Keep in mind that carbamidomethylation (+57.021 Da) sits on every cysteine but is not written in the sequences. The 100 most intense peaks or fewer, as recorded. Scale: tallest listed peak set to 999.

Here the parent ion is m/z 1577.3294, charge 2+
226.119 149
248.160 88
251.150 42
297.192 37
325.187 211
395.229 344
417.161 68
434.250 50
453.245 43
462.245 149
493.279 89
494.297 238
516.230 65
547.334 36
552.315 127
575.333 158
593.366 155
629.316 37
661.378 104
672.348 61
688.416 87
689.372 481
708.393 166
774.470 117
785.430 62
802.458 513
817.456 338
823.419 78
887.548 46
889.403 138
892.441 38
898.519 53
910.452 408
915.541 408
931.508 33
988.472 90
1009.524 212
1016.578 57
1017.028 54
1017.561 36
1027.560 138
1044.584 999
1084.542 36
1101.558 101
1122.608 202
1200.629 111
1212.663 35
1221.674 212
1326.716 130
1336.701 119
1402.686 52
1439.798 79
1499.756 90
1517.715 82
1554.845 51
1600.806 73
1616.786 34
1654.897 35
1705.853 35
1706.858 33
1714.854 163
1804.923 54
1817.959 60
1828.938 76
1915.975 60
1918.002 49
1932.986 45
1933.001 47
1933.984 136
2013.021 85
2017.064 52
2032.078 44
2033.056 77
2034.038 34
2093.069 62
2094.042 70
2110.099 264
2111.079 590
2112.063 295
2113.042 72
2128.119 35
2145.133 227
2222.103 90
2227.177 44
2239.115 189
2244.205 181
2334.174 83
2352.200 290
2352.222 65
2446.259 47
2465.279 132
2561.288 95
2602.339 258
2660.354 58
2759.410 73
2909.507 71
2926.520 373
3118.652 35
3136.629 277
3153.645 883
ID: NLPQVHILEPGQLNTYDVLVSDDVVFTK
ID confidence: secure, 99%
Mods: none
Theoretical neutral mass: 3152.6394 Da
Share of listed intensity explained: 72%
Backbone bonds with an ion: 24 of 27
Source protein: Large ribosomal subunit protein uL4 (rplD, A0ABY3Z4Y5)
Protein positions: 169-196
Protein's organism: Streptomyces rimosus
Annotation: 226.119 int(PQ); 248.160 y2; 251.150 int(HI); 297.192 a3; 325.187 b3; 395.229 y3; 417.161 int(VSDD); 453.245 b4; 462.245 int(PQVH); 493.279 int(HILE); 494.297 y4; 552.315 b5; 575.333 int(PQVHI); 593.366 y5; 661.378 a6; 672.348 b6-NH3; 688.416 int(PQVHIL); 689.372 b6; 708.393 y6; 785.430 b7-NH3; 802.458 b7; 823.419 y7; 887.548 a8; 892.441 y8-H2O; 898.519 b8-NH3; 910.452 y8; 915.541 b8; 1009.524 y9; 1027.560 b9-NH3; 1044.584 b9; 1122.608 y10; 1221.674 y11; 1326.716 b12; 1336.701 y12; 1439.798 b13; 1499.756 y13; 1600.806 y14; 1654.897 b15; 1714.854 y15; 1817.959 b16; 1932.986 b17; 2013.021 y18; 2128.119 b19-NH3; 2145.133 b19; 2222.103 y20-NH3; 2227.177 b20-NH3; 2239.115 y20; 2244.205 b20; 2334.174 y21-H2O; 2352.200 y21; 2446.259 b22; 2465.279 y22; 2561.288 b23; 2602.339 y23; 2660.354 b24; 2759.410 b25; 2909.507 y26-NH3; 2926.520 y26; 3153.645 precursor

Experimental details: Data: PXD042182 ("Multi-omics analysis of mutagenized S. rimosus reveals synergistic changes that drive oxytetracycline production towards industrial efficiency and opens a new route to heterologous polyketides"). The analysed material came from Streptomyces rimosus subsp. rimosus. Recorded for this sample: material: cells. Digested with trypsin. Run on Q Exactive HF. Fragments with a clear isotope pattern were recalculated as singly charged ions.